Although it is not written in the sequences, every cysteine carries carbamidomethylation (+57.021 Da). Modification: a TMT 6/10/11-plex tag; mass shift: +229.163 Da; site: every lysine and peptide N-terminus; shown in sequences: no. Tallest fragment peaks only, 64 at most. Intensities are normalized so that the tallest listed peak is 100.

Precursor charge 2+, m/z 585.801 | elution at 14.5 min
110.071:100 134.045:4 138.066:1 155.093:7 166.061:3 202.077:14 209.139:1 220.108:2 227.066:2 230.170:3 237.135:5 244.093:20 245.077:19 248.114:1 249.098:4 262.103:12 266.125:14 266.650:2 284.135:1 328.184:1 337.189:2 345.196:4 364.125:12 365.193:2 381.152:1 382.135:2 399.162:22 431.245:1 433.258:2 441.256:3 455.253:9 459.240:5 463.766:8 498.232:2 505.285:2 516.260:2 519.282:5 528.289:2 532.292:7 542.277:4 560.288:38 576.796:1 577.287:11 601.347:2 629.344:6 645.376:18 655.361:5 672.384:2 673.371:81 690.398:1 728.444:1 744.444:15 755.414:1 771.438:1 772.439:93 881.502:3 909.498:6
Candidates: {"DNTLVHQD": "99%"}
PTMs: only the fixed ones
Intensity explained: 86%
Backbone bonds with an ion: 7 of 7
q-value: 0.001
Measured neutral mass: 1169.587 Da
Termini: one end was not made by the enzyme
Fragment assignments: y1 at 134.045, y2 at 262.103, y3 at 399.162, y4 at 498.232, b1 at 345.196, b2 at 459.240, b3 at 560.288, b4 at 673.371, b5 at 772.439, b6 at 909.498, b6^2 at 455.253, b7^2 at 519.282, y2-H2O at 244.093, y2-NH3 at 245.077, y3-H2O at 381.152, y3-NH3 at 382.135, b3-H2O at 542.277, b4-H2O at 655.361, b5-NH3 at 755.414, a2 at 431.245, a3 at 532.292, a4 at 645.376, a5 at 744.444, a6 at 881.502, precursor-H2O^2 at 576.796, precursor-NH3^2 at 577.287, internal VH-CO at 209.139, internal VH at 237.135, internal HQ at 266.125, internal VHQ at 365.193, immonium H at 110.071, whole tag at 230.170

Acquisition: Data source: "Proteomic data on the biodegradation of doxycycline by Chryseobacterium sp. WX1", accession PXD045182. The sample comes from Chryseobacterium sp. P567. Sample conditions: strain: WX1; material: cells; time: 24 h; medium: doxycycline degradation medium. Protein cleavage by trypsin. The peptide ions were fragmented by HCD; the mass spectrometer was Orbitrap Exploris 480.